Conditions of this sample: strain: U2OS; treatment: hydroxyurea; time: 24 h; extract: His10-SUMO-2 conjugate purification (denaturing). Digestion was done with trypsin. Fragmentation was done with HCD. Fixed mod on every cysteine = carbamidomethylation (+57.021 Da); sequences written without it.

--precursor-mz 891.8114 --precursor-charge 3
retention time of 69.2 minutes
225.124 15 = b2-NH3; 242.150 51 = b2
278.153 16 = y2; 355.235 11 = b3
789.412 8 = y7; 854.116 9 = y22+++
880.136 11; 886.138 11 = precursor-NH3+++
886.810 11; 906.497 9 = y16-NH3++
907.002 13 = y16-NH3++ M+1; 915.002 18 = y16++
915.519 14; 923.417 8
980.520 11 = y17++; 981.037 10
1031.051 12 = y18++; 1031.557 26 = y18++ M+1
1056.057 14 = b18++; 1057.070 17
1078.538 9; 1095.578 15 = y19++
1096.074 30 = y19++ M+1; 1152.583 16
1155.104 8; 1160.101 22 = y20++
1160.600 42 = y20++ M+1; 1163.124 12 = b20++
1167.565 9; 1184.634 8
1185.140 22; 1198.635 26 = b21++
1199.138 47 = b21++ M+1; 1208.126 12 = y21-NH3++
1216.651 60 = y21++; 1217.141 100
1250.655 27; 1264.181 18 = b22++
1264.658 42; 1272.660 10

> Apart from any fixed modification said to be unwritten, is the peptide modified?
No, none to report.

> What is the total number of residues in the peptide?
Its length is 23 residues.

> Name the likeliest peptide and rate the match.
LQLEETMPSPYGRRIIPEITAMK
ID confidence: 0.99
Other possibilities: nothing close